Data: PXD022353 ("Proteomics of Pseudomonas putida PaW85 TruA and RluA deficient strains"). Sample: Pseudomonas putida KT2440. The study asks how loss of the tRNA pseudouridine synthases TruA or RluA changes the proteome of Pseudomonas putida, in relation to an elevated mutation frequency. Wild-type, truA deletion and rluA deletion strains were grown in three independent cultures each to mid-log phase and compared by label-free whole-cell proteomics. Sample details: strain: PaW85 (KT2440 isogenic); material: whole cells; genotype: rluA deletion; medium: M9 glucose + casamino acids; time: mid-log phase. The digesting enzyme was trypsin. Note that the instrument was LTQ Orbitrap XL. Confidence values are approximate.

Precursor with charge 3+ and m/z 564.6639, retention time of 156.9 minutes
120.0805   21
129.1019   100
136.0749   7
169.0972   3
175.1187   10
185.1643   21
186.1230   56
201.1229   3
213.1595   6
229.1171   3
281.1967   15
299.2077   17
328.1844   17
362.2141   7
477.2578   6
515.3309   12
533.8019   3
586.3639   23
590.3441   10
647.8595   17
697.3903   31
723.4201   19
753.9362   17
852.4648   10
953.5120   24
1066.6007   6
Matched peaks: y1 +R (175.1187), y5 (515.3309), y6 +A (586.3639), y7 +H (723.4201), y7++ (362.2141), y8 +E (852.4648), y9 +T (953.5120), y9++ (477.2578), y10 +L (1066.6007), y10++ (533.8019), y11++ +L (590.3441), y12++ +D (647.8595), y13++ +V (697.3903), y14++ +I (753.9362), b2 +GK (186.1230), b3 +I (299.2077), b2-NH3 (169.0972), b3-H2O (281.1967), internal IV-CO (185.1643), internal DL-CO (201.1229), internal IV (213.1595), internal DL (229.1171), internal IVD (328.1844)
Potential peptides:
- GKIVDLLTEHAAAVVR - very strong
Monoisotopic mass: 1690.9730 Da
Mass error: -1.8 ppm
Bonds covered: 11 of 15
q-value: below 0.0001
Source protein: Adenylosuccinate synthetase (purA, Q88DD8)
Species: Pseudomonas putida
Precursor neutral mass: 1690.970 Da
Residues whose order the peaks leave open: G1-K2, A12-V15